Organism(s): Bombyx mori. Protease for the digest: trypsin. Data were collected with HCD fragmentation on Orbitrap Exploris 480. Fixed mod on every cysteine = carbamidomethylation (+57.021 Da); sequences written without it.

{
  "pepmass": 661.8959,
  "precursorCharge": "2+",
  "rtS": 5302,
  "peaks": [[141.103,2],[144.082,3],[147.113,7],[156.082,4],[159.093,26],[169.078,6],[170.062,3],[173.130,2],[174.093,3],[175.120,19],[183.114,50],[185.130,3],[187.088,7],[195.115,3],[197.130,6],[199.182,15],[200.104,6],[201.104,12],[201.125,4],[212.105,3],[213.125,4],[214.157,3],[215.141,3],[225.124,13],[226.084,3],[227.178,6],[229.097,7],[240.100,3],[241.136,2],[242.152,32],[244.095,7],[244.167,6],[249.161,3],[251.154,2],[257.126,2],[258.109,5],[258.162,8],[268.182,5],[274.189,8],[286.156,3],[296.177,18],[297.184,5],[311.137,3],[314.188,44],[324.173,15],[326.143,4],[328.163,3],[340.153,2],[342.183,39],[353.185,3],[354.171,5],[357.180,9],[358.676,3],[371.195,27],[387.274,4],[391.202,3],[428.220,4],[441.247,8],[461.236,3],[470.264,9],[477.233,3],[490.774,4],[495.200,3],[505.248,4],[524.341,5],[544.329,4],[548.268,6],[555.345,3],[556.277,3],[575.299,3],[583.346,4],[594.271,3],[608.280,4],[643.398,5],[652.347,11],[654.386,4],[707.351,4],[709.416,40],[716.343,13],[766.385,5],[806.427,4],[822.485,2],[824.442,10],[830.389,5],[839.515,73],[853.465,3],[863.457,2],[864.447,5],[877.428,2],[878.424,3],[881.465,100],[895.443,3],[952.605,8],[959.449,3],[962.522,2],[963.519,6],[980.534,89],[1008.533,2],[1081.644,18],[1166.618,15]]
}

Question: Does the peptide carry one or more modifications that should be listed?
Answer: Nope.

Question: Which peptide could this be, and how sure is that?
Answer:
1. LQELPVVLQQR | 99%

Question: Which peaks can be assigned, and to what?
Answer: 839.515 y7, 242.152 b2, 371.195 b3, 175.120 y1, 1081.644 y9, 225.124 b2-NH3, 952.605 y8, 643.398 y5, 354.171 b3-NH3, 544.329 y4, 353.185 b3-H2O, 286.156 y2-NH3, 214.157 a2, 822.485 y7-NH3
Probable second peptide in the scan: ILQDIAQQLQNPNNM(+15.99)PK (3+, m/z 661.01): 147.113 y1, 227.178 b2, 244.167 y2, 391.202 y3, 470.264 b4, 505.248 y4, 583.346 b5, 654.386 b6, 716.343 y6, 830.389 y7